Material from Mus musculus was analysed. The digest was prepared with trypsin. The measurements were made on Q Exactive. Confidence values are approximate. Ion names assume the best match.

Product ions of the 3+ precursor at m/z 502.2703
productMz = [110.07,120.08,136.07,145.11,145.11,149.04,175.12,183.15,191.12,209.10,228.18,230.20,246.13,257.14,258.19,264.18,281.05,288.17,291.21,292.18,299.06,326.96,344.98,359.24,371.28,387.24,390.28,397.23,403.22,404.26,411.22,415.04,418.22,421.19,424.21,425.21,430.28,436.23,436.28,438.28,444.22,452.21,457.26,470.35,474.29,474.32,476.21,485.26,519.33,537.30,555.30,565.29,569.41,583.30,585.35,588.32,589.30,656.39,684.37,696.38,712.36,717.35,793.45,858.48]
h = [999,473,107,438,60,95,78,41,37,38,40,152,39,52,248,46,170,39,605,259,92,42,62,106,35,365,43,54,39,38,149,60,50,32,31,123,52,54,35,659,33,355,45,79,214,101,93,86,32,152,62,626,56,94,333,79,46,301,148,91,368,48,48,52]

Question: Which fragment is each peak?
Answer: 291.21 y1 +K(+144.10); 438.28 y2 +F; 585.35 y3 +F; 656.39 y4 +A; 793.45 y5 +H; 397.23 y5++; 292.18 b1 +(+144.10)-F; 452.21 b2 +C(+57.02); 565.29 b3 +L; 712.36 b4 +F; 425.21 b5++ +H; 264.18 a1; 424.21 a2; 537.30 a3; 684.37 a4; 209.10 internal HA; 421.19 internal C(+57.02)LF; 110.07 immonium H; 120.08 immonium F; 145.11 tag ion

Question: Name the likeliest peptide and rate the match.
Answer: (+144.10)-FC(+57.02)LFHAFFK(+144.10) [0.99]

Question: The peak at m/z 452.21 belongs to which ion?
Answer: The ion b2 accounts for m/z 452.21: the first 2 residues (FC), charge 1+.

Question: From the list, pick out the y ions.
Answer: y1, y2, y3, y4 and y5.